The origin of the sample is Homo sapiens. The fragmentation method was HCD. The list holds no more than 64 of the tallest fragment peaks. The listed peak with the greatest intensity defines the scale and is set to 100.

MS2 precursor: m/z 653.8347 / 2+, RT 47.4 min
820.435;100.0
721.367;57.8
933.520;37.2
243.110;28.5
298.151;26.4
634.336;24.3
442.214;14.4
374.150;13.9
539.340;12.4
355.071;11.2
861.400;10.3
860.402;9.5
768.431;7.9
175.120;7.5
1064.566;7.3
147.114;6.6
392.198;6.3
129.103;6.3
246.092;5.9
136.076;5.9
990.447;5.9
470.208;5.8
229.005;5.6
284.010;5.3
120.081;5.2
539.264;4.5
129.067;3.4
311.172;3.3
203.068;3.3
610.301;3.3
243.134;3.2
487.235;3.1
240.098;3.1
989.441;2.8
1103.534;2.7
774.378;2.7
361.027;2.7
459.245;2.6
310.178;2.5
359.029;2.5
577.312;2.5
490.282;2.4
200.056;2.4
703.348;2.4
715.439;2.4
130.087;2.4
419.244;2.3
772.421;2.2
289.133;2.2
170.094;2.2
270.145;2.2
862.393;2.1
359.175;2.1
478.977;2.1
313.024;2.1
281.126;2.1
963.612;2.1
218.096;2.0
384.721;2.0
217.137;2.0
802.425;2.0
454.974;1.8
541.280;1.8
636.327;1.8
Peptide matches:
1. GANMIVSGSAIMR 0.99
Chemical formula: C53H95N17O17S2 | Monoisotopic mass: 1305.6533 Da | Precursor mass error: +1.2 ppm | Backbone bonds with an ion: 10 of 12 | Source protein: Ribulose-phosphate 3-epimerase (RPE, Q96AT9) | Position in protein: 190-202 | Species: Homo sapiens | Observed mass: 1305.655 Da | Order not fixed by the main ion series: G1-A2, I11-M12
Peaks accounted for: 820.435 = y(8), 721.367 = y(7), 933.520 = y(9), 243.110 = b(3), 634.336 = y(6), 374.150 = b(4), 175.120 = y(1), 1064.566 = y(10), 246.092 = int NM, 470.208 = b(5)-NH3, 129.067 = b(2), 487.235 = b(5), 577.312 = y(5), 490.282 = y(4), 419.244 = y(3), 289.133 = y(2)-NH3, 359.175 = int NMI, 218.096 = int NM-CO, 802.425 = y(8)-H2O